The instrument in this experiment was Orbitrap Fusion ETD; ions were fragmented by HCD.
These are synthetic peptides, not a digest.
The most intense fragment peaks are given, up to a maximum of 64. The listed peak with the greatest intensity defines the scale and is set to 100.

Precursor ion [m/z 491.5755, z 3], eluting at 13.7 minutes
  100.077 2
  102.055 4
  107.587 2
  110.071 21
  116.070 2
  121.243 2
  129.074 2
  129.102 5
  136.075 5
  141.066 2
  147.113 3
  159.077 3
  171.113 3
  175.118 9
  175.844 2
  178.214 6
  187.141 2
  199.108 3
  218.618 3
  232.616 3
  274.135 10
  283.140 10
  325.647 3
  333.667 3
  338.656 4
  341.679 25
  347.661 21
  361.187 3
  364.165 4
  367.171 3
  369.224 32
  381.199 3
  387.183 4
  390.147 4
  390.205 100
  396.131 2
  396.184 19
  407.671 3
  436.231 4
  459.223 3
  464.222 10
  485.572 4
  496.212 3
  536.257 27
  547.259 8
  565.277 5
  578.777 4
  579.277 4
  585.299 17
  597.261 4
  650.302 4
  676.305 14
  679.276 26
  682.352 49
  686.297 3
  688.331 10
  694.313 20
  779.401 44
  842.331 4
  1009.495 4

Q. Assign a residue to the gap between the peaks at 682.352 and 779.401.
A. That is a gap of 97.049, so it matches proline (P) (residue mass 97.053).

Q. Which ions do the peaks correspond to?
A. 175.12 is y1, 369.22 is y3, 585.30 is y5, 682.35 is y6, 341.68 is y6 2+, 779.40 is y7, 390.21 is y7 2+, 1009.50 is y9, 688.33 is y13 2+, 459.22 is y13 3+, 199.11 is b2, 464.22 is b5, 232.62 is b5 2+, 565.28 is b6, 283.14 is b6 2+, 694.31 is b7, 347.66 is b7 2+, 396.18 is b8 2+, 381.20 is y7-H2O 2+, 547.26 is b6-H2O, 274.14 is b6-H2O 2+, 676.31 is b7-H2O, 338.66 is b7-H2O 2+, 387.18 is b8-H2O 2+, 171.11 is a2, 436.23 is a5, 485.57 is parent-H2O 3+, 367.17 is int. TAGH, 102.06 is imm. E, 110.07 is imm. H

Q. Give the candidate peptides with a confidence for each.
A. PTAGHTEPPSEPPR
Estimated confidence: near certain, 99%